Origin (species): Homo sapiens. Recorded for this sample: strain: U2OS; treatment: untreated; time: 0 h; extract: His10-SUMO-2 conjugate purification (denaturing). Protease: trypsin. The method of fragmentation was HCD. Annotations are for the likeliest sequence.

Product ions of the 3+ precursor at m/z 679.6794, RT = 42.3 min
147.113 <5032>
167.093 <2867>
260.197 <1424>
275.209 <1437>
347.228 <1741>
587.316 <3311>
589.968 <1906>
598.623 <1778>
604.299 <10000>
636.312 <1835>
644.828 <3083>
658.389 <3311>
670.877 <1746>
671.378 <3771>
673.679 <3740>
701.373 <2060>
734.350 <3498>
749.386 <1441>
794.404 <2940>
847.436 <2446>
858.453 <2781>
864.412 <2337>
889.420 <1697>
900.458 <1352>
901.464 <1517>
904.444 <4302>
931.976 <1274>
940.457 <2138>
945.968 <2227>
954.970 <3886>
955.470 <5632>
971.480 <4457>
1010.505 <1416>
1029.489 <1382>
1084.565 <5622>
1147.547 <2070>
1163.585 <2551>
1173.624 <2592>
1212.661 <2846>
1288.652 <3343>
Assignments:
147.113  y1 +K
260.197  y2 +L
347.228  y3 +S
1173.624  y11
587.316  y11(2+)
1288.652  y12 +N[+0.9840]
644.828  y12(2+)
701.373  y13(2+) +L
794.404  y15(2+) +GE
904.444  y17(2+) +GY
954.970  y18(2+) +T
749.386  b7
864.412  b8 +N[+0.9840]
889.420  b17(2+)
945.968  b18(2+) +L
636.312  y12-NH3(2+)
673.679  p-H2O(3+)
955.470  y18(2+) isotope
Call: KTGYGELN[+0.9840]GNAGEREISLK [0.99]
Molecular formula: C86H141N25O32
Calculated mass: 2036.0174 Da
Organism: Homo sapiens
Observed mass: 2036.016 Da